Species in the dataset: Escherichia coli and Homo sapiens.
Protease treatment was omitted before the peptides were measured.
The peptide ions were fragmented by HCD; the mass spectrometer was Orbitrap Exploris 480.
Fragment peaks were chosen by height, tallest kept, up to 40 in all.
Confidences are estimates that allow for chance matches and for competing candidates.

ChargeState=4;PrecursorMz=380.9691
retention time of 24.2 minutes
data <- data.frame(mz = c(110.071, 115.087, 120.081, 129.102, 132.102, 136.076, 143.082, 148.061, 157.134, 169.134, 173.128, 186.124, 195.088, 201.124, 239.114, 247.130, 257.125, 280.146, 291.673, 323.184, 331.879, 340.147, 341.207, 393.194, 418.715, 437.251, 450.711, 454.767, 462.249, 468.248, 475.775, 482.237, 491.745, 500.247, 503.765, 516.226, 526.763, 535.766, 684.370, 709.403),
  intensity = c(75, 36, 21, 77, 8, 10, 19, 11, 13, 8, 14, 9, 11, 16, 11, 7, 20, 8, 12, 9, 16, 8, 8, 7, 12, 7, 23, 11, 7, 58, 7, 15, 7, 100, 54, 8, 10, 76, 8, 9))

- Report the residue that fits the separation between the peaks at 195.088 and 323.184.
  A residue mass of 128.095, that of lysine (K), matches the observed gap of 128.096.

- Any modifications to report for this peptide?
  No.

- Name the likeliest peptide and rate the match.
  HGKSTVVKAISGVHT
Reliability: confident

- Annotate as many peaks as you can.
  110.071,imm. H
195.088,b2
239.114,y2-H2O
247.130,b5-H2O++
257.125,y2
323.184,b3
341.207,b10+++
393.194,b4-NH3
454.767,b9++
482.237,y5-H2O
500.247,y5
684.370,y7
709.403,b7